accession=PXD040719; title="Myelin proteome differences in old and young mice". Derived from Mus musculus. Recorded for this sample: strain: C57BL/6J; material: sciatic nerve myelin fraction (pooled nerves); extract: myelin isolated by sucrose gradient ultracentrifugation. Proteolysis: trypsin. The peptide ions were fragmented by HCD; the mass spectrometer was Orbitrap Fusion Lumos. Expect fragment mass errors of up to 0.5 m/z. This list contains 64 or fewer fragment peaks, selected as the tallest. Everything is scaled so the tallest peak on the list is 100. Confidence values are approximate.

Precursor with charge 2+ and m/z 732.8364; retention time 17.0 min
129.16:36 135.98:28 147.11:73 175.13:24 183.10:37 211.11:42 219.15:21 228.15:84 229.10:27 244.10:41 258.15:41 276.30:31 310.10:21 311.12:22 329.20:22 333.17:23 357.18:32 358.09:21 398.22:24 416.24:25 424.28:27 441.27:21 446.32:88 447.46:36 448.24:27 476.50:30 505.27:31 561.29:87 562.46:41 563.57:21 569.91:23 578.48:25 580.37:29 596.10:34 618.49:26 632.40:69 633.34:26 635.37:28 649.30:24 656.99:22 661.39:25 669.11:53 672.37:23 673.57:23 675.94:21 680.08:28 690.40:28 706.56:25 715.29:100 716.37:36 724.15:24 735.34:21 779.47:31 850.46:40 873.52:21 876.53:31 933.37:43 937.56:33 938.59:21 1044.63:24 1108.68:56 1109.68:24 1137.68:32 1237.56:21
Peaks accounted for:
m/z 129.16: y1-H2O
m/z 147.11: y1
m/z 211.11: b2-NH3
m/z 228.15: b2
m/z 276.30: y2
m/z 329.20: a3
m/z 357.18: b3
m/z 446.32: y4
m/z 447.46: y4 M+1
m/z 561.29: y5
m/z 562.46: y5 M+1
m/z 632.40: y6
m/z 633.34: y6 M+1
m/z 724.15: precursor-H2O²⁺
m/z 779.47: y7
m/z 850.46: y8
m/z 937.56: y9
m/z 938.59: y9 M+1
m/z 1108.68: y11
m/z 1109.68: y11 M+1
m/z 1237.56: y12
Peptide candidates:
- LNEGNSAM[Oxidation]AN[Deamidated]GIEK: secure, 98%
Mods: oxidation on M8 and deamidation on N10
Elemental formula: C58H97N17O25S
Monoisotopic mass: 1463.6562 Da
Precursor error: +1.4 ppm
Matched intensity: 42%
Source protein: Septin-9 (Septin9, Q80UG5)
Taxon: Mus musculus
Neutral mass: 1463.658 Da
Residues whose order the peaks leave open: L1-N2, G4-N5, G11-I12